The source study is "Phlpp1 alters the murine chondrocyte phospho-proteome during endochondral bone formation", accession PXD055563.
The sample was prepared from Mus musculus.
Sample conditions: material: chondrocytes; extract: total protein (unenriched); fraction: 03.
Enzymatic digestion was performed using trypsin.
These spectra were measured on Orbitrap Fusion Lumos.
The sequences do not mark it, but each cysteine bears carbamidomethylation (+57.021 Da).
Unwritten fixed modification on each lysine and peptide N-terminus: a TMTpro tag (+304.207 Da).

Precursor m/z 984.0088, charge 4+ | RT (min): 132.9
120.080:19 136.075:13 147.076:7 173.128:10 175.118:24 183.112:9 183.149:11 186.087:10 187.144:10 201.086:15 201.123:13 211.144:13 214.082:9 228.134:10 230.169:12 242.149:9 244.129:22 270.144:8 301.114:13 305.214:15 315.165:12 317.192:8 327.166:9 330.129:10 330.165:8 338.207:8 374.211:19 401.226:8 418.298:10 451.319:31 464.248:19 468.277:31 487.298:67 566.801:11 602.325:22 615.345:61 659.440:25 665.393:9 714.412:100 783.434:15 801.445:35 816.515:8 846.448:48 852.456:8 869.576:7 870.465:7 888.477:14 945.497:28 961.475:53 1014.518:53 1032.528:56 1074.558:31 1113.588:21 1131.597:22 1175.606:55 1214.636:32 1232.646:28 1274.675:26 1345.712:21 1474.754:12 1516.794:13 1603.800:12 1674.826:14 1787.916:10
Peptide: YFVSSGSVTVNADSSVQLLAEEAVTLDMLDLGAAR (0.99)
Backbone bonds with an ion: 25 of 34; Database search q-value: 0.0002; Source protein: ATP synthase F(1) complex subunit delta, mitochondrial (Atp5f1d, Q9D3D9); Residues: 97-131; Species: Mus musculus; Neutral mass: 3932.006 Da; Order not shown by the fragments: V10-A12, D13-L18, M28-L29
Assignments:
ion	m/z
y1	175.118
y3	317.192
y4	374.211
y5	487.298
y6	602.325
y8	846.448
y9	961.475
y10	1074.558
y11	1175.606
y12	1274.675
y13	1345.712
y14	1474.754
y15	1603.800
y16	1674.826
y17	1787.916
b1	468.277
b2	615.345
b3	714.412
b4	801.445
b5	888.477
b6	945.497
b7	1032.528
b8	1131.597
b9	1232.646
b12	1516.794
b4-H2O	783.434
b5-H2O	870.465
b7-H2O	1014.518
b8-H2O	1113.588
b9-H2O	1214.636
internal VT-CO	173.128
internal VT-H2O	183.112
internal NA	186.087
internal AE	201.086
internal VT	201.123
internal VQ	228.134
internal QL	242.149
internal GSV	244.129
internal NAD	301.114
internal TVN	315.165
internal AEE	330.129
internal TLD	330.165
imm F	120.080
imm Y	136.075
tag ion	305.214